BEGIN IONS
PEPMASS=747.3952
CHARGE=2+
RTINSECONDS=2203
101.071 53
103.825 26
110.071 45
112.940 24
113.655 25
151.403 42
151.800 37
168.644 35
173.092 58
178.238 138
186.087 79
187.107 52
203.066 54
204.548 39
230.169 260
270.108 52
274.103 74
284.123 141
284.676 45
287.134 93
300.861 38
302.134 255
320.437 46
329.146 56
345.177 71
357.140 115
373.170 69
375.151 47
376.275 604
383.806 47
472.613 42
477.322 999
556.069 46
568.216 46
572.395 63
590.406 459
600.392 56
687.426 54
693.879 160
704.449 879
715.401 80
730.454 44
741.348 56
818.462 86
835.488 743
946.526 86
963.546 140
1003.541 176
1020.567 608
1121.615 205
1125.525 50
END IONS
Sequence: VSDATGQMNLTK(tmt), 0.99
Calculated mass: 1492.7758 Da
Precursor neutral mass: 1492.776 Da
Labelled peaks:
101.071  immonium Q
173.092  internal AT
186.087  internal GQ
187.107  b2
203.066  internal SD
230.169  whole tag
274.103  internal SDA
284.123  b3-H2O
287.134  internal TGQ
302.134  b3
345.177  a4
373.170  b4
375.151  internal SDAT
376.275  y1
477.322  y2
572.395  y3-H2O
590.406  y3
687.426  y4-NH3
704.449  y4
818.462  y5-NH3
835.488  y5
946.526  y6-NH3
963.546  y6
1003.541  y7-NH3
1020.567  y7
1121.615  y8

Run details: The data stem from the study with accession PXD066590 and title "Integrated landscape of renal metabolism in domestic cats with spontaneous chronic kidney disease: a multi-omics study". The sample was taken from Felis catus. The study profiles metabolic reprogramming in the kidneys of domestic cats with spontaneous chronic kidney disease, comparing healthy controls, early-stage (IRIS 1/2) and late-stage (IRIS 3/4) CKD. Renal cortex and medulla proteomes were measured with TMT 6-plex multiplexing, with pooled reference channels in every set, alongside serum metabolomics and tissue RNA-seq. Recorded for this sample: material: kidney cortex. The peptides result from digestion with trypsin. Mass spectrometer: Orbitrap Fusion Lumos.